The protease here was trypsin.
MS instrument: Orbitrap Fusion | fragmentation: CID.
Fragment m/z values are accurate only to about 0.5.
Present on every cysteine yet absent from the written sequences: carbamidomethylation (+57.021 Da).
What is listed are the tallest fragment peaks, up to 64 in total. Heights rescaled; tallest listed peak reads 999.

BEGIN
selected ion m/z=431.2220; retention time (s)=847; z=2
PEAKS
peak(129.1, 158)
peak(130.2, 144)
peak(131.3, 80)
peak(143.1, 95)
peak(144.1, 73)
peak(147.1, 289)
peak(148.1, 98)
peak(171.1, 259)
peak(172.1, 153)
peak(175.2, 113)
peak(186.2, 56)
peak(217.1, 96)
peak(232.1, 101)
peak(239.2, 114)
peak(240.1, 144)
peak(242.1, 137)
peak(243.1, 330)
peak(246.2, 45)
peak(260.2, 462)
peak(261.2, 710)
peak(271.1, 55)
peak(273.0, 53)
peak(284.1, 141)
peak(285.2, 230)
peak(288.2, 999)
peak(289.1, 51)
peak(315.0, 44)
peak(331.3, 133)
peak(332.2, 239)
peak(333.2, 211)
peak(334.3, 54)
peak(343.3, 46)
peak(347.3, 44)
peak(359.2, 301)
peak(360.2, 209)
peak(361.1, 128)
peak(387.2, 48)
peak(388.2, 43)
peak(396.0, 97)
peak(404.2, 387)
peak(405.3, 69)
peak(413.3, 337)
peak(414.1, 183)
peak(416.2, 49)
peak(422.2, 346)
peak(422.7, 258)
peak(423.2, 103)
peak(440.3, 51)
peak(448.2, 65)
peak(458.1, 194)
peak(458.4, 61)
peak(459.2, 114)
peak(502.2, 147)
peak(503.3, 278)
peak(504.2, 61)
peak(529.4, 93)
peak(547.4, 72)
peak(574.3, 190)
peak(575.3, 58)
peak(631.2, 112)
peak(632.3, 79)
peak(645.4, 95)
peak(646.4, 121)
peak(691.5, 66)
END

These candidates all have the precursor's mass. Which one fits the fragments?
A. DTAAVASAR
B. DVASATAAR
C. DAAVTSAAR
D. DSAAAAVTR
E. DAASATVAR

A, peptide DTAAVASAR.

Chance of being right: 0.99
Assigned peaks: 288.2 -> b3, 260.2 -> a3, 404.2 -> y4, 422.2 -> parent-H2O²⁺, 359.2 -> b4, 503.3 -> y5, 333.2 -> y3, 574.3 -> y6, 175.2 -> y1, 217.1 -> b2, 645.4 -> y7, 529.4 -> b6, 405.3 -> y4 M+1, 504.2 -> y5 M+1, 575.3 -> y6 M+1, 271.1 -> b3-NH3, 440.3 -> b5-H2O, 387.2 -> y4-NH3, 246.2 -> y2